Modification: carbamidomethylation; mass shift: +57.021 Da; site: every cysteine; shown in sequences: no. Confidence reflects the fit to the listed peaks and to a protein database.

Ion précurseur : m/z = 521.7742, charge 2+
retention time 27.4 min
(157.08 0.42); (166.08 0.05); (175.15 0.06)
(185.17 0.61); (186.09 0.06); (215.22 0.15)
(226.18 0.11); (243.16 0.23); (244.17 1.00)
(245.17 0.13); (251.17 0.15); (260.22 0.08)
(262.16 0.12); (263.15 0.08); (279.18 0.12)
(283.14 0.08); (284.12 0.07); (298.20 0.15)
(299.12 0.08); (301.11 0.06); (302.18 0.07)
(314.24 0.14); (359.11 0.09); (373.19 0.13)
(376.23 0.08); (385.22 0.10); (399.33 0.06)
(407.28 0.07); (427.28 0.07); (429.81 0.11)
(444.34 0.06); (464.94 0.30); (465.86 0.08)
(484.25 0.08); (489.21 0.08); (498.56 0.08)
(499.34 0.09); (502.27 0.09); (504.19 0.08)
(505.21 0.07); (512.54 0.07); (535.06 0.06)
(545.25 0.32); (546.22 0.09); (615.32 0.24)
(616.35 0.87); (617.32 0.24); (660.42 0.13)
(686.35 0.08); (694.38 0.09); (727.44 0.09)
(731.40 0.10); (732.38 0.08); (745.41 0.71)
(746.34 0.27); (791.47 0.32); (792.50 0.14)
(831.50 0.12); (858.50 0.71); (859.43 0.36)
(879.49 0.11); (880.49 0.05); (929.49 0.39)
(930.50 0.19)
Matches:
1) LALEAGEDPK (0.99)
Mods: none
Elemental formula: C45H75N11O17
Monoisotopic mass: 1041.5342 Da
Bond coverage: 7 of 9
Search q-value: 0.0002
Precursor neutral mass: 1041.534 Da
Stretches of unproven order: G6-E7, P9-K10
Ion assignments: 157.08: a2 | 185.17: b2 | 226.18: y2-H2O | 244.17: y2 | 298.20: b3 | 359.11: y3 | 373.19: y7 2+ | 399.33: a4 | 427.28: b4 | 429.81: y8 2+ | 545.25: y5 | 546.22: y5 M+1 | 616.35: y6 | 617.32: y6 M+1 | 745.41: y7 | 746.34: y7 M+1 | 858.50: y8 | 859.43: y8 M+1 | 929.49: y9 | 930.50: y9 M+1

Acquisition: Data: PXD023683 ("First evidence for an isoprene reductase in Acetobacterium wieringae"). Sample conditions: organism: enrichment culture (Acetobacterium wieringae and Comamonas sp.); material: cells; medium: H2/bicarbonate minimal medium; treatment: isoprene; time: 10 days. Proteins were cut into peptides with trypsin. Spectra were acquired by HCD fragmentation; the instrument was Orbitrap Fusion Lumos. Fragments were measured at unit resolution, so match them within 0.5 m/z.